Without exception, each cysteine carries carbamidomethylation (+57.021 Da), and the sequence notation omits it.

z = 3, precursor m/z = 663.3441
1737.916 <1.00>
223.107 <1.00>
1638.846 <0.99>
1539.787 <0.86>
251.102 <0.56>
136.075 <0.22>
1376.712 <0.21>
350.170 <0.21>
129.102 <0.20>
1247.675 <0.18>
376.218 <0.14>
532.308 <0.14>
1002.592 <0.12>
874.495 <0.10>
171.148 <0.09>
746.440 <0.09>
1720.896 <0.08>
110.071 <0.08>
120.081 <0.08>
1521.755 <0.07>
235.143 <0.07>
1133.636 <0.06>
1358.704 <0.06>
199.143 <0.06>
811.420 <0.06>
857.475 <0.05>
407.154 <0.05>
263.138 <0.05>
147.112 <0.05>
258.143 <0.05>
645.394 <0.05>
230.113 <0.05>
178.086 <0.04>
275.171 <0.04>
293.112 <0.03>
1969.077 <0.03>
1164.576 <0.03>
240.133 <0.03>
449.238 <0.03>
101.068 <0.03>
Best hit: SYVVYENMKQTLGVTQK
Conf.: very strong
Modifications: none
Chemical formula: C88H142N22O28S
Intensity explained: 96%
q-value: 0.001
Neutral mass: 1987.010 Da
Order taken from the database: S1-Y2, G13-V14
Annotated peaks: 147.11 (y1), 275.17 (y2), 376.22 (y3), 532.31 (y5), 645.39 (y6), 746.44 (y7), 874.50 (y8), 1002.59 (y9), 1133.64 (y10), 1247.68 (y11), 1376.71 (y12), 1539.79 (y13), 1638.85 (y14), 1737.92 (y15), 251.10 (b2), 350.17 (b3), 449.24 (b4), 129.10 (y1-H2O), 258.14 (y2-NH3), 857.48 (y8-NH3), 1358.70 (y12-H2O), 1521.76 (y13-H2O), 811.42 (y14-NH3++), 1720.90 (y15-NH3), 223.11 (a2), 171.15 (VV-CO internal), 199.14 (VV internal), 230.11 (QT internal), 235.14 (YV-CO internal), 263.14 (YV internal), 293.11 (YE internal), 407.15 (YEN internal), 136.08 (immonium Y)

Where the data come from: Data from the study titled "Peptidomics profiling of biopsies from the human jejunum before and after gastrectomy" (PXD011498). This sample is of Homo sapiens origin. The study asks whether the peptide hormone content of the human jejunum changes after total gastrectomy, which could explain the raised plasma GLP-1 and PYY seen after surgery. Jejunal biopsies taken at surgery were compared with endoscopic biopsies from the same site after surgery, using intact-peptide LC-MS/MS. The peptides were analyzed without enzymatic digestion. Acquisition instrument: Q Exactive.